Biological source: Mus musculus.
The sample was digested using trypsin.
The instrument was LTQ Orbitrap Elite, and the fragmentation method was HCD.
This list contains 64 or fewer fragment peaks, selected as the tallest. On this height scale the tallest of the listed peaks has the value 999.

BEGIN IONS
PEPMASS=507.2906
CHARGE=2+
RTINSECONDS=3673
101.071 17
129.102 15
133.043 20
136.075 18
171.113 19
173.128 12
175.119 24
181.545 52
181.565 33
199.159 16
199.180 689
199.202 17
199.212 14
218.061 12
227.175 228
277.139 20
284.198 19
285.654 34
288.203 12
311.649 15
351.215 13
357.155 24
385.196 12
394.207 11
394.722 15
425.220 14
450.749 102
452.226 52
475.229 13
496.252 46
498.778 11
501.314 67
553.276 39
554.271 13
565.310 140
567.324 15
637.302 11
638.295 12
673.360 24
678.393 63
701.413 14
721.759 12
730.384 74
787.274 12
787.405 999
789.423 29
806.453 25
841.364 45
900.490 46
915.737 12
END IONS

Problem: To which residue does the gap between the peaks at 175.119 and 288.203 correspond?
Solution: A difference of 113.084 is observed; it matches leucine or isoleucine (L/I), residue mass 113.084.

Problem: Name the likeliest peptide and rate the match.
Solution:
  IIGGGDGGVLR (99%)

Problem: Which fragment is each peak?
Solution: 171.113 (internal IG), 175.119 (y1), 199.180 (a2), 227.175 (b2), 284.198 (b3), 288.203 (y2), 394.207 (y9++), 450.749 (y10++), 498.778 (prec-NH3++), 501.314 (y5), 673.360 (y7), 730.384 (y8), 787.405 (y9), 900.490 (y10)

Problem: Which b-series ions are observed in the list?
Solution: b2 and b3.

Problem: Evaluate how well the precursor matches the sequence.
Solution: Theoretical m/z = 507.2905, thus error = +0.1 ppm.

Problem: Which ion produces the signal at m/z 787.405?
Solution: m/z 787.405 is identified as y9, representing the last 9 residues (GGGDGGVLR), charge 1+.